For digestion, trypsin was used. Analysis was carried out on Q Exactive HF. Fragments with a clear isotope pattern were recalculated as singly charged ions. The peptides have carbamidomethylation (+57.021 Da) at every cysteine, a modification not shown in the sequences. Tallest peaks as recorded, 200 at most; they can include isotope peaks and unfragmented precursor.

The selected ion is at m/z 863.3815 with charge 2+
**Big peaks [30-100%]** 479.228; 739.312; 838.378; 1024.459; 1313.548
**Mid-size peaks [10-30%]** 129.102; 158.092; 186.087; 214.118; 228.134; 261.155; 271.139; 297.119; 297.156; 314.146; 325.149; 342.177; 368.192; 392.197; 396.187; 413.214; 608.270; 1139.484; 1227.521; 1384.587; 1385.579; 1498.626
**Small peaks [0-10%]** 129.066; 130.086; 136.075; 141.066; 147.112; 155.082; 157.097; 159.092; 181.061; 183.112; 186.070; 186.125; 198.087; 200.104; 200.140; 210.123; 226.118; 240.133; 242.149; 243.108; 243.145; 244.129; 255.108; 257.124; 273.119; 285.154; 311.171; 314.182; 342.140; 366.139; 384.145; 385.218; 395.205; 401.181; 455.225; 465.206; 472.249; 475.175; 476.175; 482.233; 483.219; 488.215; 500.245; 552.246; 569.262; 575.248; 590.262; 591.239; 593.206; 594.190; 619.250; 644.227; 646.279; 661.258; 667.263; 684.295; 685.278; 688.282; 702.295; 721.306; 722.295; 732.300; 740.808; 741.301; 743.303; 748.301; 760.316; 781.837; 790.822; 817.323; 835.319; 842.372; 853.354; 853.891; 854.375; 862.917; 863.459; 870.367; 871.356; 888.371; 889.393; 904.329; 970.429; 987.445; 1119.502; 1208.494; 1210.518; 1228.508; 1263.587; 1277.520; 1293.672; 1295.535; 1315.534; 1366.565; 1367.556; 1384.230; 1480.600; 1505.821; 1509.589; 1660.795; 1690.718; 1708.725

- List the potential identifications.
  AGVNASSDWVMESMNK 0.99

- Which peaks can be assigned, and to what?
  b2: 129.066
y1-H2O: 129.102
y1-NH3: 130.086
y1: 147.112
int(GV): 157.097
int(NA-CO): 158.092
Imm-W: 159.092
int(NA): 186.087
int(VN-CO): 186.125
a3: 200.140
b3-H2O: 210.123
int(VN): 214.118
b3: 228.134
y2-H2O: 243.145
y2-NH3: 244.129
int(NAS-H2O): 255.108
y2: 261.155
int(GVN): 271.139
int(NAS): 273.119
int(VNA): 285.154
a4: 314.182
b4-NH3: 325.149
b4: 342.177
a5: 385.218
y3: 392.197
b5-H2O: 395.205
b5-NH3: 396.187
int(DWV): 401.181
b5: 413.214
a6: 472.249
int(SSDW): 476.175
y4: 479.228
b6-H2O: 482.233
b6-NH3: 483.219
int(SDWV): 488.215
b6: 500.245
b7-H2O: 569.262
y5-H2O: 590.262
y5-NH3: 591.239
y5: 608.270
b8-H2O: 684.295
b8-NH3: 685.278
y6-H2O: 721.306
y6: 739.312
y13-H2O 2+: 740.808
y7: 838.378
parent-H2O 2+: 854.375
b9-H2O: 870.367
b9-NH3: 871.356
b10-NH3: 970.429
b10: 987.445
y8: 1024.459
y9: 1139.484
y11-H2O: 1295.535
y11: 1313.548
y12-H2O: 1366.565
y12-H2O M+1: 1367.556
y12: 1384.587
y12 M+1: 1385.579
y13: 1498.626

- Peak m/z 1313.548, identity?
  For m/z 1313.548, the assignment is y11: the last 11 residues (SSDWVMESMNK), charge 1+.